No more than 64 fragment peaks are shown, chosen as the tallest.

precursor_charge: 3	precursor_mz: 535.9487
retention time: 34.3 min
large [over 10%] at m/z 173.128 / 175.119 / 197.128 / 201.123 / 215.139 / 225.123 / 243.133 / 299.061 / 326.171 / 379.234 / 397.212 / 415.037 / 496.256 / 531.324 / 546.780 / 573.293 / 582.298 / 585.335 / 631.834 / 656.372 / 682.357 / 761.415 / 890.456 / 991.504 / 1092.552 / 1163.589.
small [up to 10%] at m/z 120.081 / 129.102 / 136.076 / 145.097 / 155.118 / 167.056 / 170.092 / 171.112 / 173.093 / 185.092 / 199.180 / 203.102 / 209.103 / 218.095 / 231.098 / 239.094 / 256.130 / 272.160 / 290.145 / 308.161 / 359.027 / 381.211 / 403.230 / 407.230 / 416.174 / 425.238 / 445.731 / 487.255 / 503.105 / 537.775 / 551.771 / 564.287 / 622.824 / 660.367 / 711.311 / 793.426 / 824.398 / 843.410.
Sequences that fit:
1) ELTVATTETEKLDR - confident
Monoisotopic mass: 1604.8257 Da
Backbone bonds with an ion: 12 of 13
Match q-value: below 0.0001
Protein match: RNA polymerase sigma factor RpoD (rpoD, A1B9E4)
Location: 97-110
Taxon: Paracoccus denitrificans
Neutral mass: 1604.824 Da
Annotation: internal AT-CO 145.097, internal VA 171.112, internal AT 173.093, internal TV-CO 173.128, y1 175.119, internal TT-H2O 185.092, internal TV 201.123, internal TT 203.102, a2 215.139, b2-H2O 225.123, internal TE 231.098, b2 243.133, internal TVA 272.160, y2 290.145, b3-H2O 326.171, y6 2+ 381.211, y3 403.230, b4-H2O 425.238, y7 2+ 445.731, y8-H2O 2+ 487.255, y8 2+ 496.256, y4 531.324, y9-H2O 2+ 537.775, y9 2+ 546.780, y10-H2O 2+ 573.293, y10 2+ 582.298, y11-H2O 2+ 622.824, y11 2+ 631.834, y5 660.367, y12 2+ 682.357, y6 761.415, y7 890.456, y8 991.504, y9 1092.552, y10 1163.589

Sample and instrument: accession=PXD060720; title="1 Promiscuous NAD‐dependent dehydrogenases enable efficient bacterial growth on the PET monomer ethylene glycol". Source organism: Paracoccus denitrificans SD1. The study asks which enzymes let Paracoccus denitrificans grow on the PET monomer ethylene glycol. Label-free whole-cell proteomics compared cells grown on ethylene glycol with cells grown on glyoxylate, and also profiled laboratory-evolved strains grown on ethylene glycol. Sample conditions: material: cells. The digest was prepared with trypsin. Mass spectrometer Orbitrap Exploris 480, fragmentation HCD.